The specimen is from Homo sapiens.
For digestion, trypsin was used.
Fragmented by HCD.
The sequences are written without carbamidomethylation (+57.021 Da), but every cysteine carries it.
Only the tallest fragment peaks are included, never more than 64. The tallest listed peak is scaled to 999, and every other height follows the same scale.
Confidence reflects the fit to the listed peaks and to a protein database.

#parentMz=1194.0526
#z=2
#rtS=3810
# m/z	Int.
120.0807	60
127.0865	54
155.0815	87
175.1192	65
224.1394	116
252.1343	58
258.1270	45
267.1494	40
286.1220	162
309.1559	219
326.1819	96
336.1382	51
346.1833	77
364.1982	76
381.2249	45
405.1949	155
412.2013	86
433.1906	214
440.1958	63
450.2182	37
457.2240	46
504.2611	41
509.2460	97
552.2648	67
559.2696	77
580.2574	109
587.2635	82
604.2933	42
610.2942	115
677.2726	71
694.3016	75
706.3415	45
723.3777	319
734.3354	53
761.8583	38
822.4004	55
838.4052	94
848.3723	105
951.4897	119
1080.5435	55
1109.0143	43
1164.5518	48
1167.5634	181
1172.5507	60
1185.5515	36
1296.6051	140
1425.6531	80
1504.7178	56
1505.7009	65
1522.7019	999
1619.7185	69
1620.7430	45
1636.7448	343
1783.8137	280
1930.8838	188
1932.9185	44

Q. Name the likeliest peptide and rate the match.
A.
1. [+43.0058]-KPGMFFNPEESELDLTYGNR: confident, 99%

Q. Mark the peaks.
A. 175.1192 = y1+; 346.1833 = y3+; 509.2460 = y4+; 610.2942 = y5+; 723.3777 = y6+; 838.4052 = y7+; 951.4897 = y8+; 1167.5634 = y10+; 1296.6051 = y11+; 1425.6531 = y12+; 1522.7019 = y13+; 761.8583 = y13++; 1636.7448 = y14+; 1783.8137 = y15+; 1930.8838 = y16+; 326.1819 = b3+; 457.2240 = b4+; 604.2933 = b5+; 1619.7185 = y14-NH3+; 252.1343 = b2-NH3+; 309.1559 = b3-NH3+; 440.1958 = b4-NH3+; 587.2635 = b5-NH3+; 734.3354 = b6-NH3+; 848.3723 = b7-NH3+; 127.0865 = internal PG-CO; 155.0815 = internal PG; 286.1220 = internal PGM; 336.1382 = internal GMF; 433.1906 = internal PGMF; 580.2574 = internal PGMFF; 694.3016 = internal PGMFFN; 120.0807 = imm. F

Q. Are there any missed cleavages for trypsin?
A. Count: 0.